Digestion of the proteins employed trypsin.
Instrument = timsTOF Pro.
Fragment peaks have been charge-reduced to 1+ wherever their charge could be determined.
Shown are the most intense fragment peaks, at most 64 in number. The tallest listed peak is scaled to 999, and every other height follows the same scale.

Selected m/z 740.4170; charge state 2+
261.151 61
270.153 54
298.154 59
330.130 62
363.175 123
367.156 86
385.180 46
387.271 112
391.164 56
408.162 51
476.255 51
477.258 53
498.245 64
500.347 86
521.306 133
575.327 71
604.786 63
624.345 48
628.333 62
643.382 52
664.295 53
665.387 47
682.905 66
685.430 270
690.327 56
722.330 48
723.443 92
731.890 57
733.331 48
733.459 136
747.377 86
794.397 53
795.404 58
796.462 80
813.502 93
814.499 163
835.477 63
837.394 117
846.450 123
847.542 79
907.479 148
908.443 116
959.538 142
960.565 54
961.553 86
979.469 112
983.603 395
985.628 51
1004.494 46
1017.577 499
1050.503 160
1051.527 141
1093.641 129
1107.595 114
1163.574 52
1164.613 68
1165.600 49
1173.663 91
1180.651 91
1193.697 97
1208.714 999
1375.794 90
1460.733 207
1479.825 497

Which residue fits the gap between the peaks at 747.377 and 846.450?
The match is valine (V): gap 99.073, residue mass 99.068.

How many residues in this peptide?
Number of residues: 14.

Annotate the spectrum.
521.306 → y5+
733.459 → y7+ +VL
983.603 → y9+ +HL
1208.714 → y11+ +PQ
682.905 → y13++ +GV
747.377 → b7+
846.450 → b8+ +V
959.538 → b9+ +L
1479.825 → p+
363.175 → internal-PQH
575.327 → internal-PQHLV

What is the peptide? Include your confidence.
DGVPQHLVLFLGGK
Conf.: near certain, 99%
Other candidates: none close